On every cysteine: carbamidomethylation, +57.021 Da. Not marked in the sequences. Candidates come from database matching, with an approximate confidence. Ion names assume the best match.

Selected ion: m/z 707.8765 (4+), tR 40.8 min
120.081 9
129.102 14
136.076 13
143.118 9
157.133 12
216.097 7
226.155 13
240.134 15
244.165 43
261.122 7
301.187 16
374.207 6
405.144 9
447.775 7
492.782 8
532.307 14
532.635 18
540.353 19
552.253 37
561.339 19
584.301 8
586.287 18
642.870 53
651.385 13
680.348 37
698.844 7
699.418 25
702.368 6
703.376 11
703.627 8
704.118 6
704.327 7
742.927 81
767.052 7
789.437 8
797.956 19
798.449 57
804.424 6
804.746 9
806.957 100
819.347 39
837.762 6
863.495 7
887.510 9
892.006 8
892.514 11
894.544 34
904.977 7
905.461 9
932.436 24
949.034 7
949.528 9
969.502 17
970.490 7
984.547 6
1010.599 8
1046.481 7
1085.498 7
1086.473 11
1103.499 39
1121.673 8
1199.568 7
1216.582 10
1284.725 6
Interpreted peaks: 129.102 [y1-H2O], 136.076 [imm(Y)], 216.097 [int. SQ], 226.155 [y2-H2O], 244.165 [y2], 261.122 [b2], 374.207 [b3], 447.775 [y8^2], 540.353 [y5], 561.339 [y11^2], 642.870 [y12^2], 651.385 [y6-H2O], 699.418 [y13^2], 703.376 [prec-H2O^4], 703.627 [prec-NH3^4], 704.327 [b6], 742.927 [y14^2], 797.956 [y15-H2O^2], 798.449 [y15-NH3^2], 806.957 [y15^2], 819.347 [b7], 863.495 [y16^2], 892.006 [y17^2], 892.514 [y17^2+i], 894.544 [y8], 932.436 [b8], 949.034 [y18^2], 949.528 [y18^2+i], 1046.481 [b9], 1085.498 [b10-H2O], 1086.473 [b10-NH3], 1103.499 [b10], 1121.673 [y11], 1199.568 [b11-NH3], 1216.582 [b11], 1284.725 [y12]
Matches:
- YPLSQDDINGIQSIYGGLPKEPAKPK, probability 90%
- PYLSQDDINGIQSIYGGLPKEPAKPK, probability 10%
Modified residues: none; Calculated mass: 2827.4756 Da; Intensity explained: 70%

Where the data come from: Sample conditions: run type: standard. Fragmentation technique: HCD. Origin: chemical peptide synthesis.